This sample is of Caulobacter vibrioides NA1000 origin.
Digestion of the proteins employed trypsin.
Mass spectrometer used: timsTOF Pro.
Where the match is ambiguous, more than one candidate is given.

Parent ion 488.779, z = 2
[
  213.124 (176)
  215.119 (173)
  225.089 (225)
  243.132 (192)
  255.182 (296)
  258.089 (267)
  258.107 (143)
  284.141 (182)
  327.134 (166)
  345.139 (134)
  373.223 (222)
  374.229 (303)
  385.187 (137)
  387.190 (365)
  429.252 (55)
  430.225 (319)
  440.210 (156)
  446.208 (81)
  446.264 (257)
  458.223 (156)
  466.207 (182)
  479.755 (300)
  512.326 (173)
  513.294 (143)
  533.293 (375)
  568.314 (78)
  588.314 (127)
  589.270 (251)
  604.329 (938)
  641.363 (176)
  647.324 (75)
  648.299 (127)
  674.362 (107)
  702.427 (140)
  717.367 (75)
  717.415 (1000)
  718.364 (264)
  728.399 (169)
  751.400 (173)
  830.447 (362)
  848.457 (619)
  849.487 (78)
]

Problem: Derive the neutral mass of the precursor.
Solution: 975.543 Da, the result of (m/z minus 1.00728) times 2.

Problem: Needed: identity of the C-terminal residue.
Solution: That is lysine (K).

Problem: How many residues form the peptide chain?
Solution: The peptide is 9 residues long.

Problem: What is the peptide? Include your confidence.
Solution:
- KMIASGEIK	0.99

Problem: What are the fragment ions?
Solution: y7 (717.415), y6 (604.329), y8 (848.457), y5 (533.293), int. SGEI (387.190), b8 (830.447), y4 (446.264), b3 (373.223), int. EI (243.132), y4-NH3 2+ (215.119), b5-H2O (513.294), int. ASGE (345.139), b6 (588.314), b7 (717.367)

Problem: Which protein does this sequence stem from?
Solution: Transcriptional regulator vanR (vanR, A0A0H3C9V9), residues 18 to 26.

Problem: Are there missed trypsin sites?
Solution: 1, on the C-terminal side of K1.

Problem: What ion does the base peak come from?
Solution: Peak at m/z 717.415, assigned y7: the last 7 residues (IASGEIK), charge 1+.